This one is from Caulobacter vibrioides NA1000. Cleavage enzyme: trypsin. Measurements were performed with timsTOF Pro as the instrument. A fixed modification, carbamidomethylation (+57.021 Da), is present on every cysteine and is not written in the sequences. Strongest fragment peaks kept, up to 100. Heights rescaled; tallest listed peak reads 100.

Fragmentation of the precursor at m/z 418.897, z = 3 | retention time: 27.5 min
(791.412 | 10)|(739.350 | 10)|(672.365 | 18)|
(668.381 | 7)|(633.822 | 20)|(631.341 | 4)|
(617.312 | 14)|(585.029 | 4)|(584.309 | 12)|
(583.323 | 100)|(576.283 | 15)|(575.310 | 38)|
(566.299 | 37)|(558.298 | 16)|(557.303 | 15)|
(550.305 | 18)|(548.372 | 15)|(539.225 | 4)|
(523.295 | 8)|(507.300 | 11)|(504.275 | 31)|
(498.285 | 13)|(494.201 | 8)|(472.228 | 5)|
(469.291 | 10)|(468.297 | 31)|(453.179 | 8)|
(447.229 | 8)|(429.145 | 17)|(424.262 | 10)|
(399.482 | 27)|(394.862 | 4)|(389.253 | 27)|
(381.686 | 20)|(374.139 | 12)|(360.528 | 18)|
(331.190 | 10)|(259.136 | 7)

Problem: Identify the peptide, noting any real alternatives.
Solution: RPTLDPADLTR, probability 99%

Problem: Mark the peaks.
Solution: 583.32 (b5), 575.31 (y5), 566.30 (b5-NH3), 468.30 (b4), 504.28 (y4), 389.25 (y3), 672.37 (y6), 558.30 (y5-NH3), 557.30 (y5-H2O), 259.14 (y2-NH3)

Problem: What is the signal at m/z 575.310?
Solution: m/z 575.310 = y5; the last 5 residues (ADLTR), charge 1+.